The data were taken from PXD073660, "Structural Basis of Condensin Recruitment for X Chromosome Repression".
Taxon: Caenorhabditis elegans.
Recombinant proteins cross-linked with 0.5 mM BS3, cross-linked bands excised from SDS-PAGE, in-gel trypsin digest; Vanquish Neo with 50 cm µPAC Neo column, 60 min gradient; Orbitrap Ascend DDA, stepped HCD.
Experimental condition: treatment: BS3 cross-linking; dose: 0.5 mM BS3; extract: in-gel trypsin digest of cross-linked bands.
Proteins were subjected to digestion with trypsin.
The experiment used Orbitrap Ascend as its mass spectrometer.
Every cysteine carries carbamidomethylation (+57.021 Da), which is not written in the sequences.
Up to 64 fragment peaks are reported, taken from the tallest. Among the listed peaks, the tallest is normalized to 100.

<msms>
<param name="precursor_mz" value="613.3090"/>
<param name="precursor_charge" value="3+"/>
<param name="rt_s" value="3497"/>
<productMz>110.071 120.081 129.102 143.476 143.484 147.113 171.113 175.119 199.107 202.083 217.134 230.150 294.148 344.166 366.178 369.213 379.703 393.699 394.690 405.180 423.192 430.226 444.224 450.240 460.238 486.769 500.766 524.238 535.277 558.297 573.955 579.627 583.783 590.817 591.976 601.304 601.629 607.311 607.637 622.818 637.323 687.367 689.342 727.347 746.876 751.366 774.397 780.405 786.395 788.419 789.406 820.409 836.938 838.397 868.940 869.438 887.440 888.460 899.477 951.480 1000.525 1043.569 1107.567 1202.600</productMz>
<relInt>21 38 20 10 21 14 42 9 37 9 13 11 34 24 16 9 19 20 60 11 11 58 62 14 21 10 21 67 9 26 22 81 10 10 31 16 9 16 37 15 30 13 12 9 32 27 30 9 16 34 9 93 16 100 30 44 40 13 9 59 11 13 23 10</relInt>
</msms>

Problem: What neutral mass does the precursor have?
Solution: By the relation M = (m/z − 1.00728) × 3, M is 1836.905 Da.

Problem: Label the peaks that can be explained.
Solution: 147.113 y1 +K | 294.148 y2 +M(ox) | 423.192 y3 +E | 524.238 y4 +T | 637.323 y5 +I | 751.366 y6 +N | 838.397 y7 +S | 951.480 y8 +I | 1107.567 y10 +GV | 622.818 y11++ +H | 746.876 y13++ +TF | 820.409 y14++ +F | 868.940 y15++ +P | 579.627 y15+++ | 199.107 b2 +TP | 366.178 b6++ | 394.690 b7++ +G | 887.440 b8 +V | 444.224 b8++ | 1000.525 b9 +I | 500.766 b9++ | 601.304 b11++ +SN | 129.102 y1-H2O | 230.150 y2-CH4SO | 405.180 y3-H2O | 460.238 y4-CH4SO | 687.367 y6-CH4SO | 774.397 y7-CH4SO | 1043.569 y10-CH4SO | 590.817 y11-CH4SO++ | 836.938 y15-CH4SO++ | 869.438 b8-H2O | 535.277 b10-H2O++ | 171.113 a2 | 591.976 prec-CH4SO+++ | 607.311 prec-H2O+++ | 607.637 prec-NH3+++ | 202.083 internal-SN | 110.071 H immonium | 120.081 F immonium

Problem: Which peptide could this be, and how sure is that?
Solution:
1. TPFTFHGVISNITEM(ox)K (confidence 0.99)